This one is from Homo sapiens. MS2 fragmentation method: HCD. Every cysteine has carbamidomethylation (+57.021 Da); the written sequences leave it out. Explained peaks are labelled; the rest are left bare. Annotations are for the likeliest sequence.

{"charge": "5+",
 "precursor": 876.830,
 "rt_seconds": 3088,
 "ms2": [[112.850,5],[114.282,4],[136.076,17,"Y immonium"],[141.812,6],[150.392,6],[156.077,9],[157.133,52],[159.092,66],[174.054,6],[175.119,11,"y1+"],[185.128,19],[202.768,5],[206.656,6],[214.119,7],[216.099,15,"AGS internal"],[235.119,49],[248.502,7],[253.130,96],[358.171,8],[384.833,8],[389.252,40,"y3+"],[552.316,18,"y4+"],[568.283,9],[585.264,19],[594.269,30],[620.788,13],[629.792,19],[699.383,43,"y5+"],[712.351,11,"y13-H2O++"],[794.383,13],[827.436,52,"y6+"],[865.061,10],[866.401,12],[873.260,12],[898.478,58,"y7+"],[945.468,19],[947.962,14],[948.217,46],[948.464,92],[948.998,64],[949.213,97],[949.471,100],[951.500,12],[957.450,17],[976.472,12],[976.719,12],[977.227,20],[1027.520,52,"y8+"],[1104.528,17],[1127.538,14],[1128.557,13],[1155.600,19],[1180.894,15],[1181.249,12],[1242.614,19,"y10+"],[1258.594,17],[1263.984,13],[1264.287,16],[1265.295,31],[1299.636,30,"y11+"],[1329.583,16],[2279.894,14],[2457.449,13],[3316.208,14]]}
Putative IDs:
  SFVVPGIHPYFHIGSNALNHTEQYTEAAGSQEAQFYTLR [90%]
Monoisotopic mass: 4379.1036 Da | Intensity explained: 23% | Backbone bonds with an ion: 9 of 38 | Protein match: Xaa-Arg dipeptidase (PM20D2, Q8IYS1) | Protein positions: 358-396 | Protein's organism: Homo sapiens | Measured neutral mass: 4379.114 Da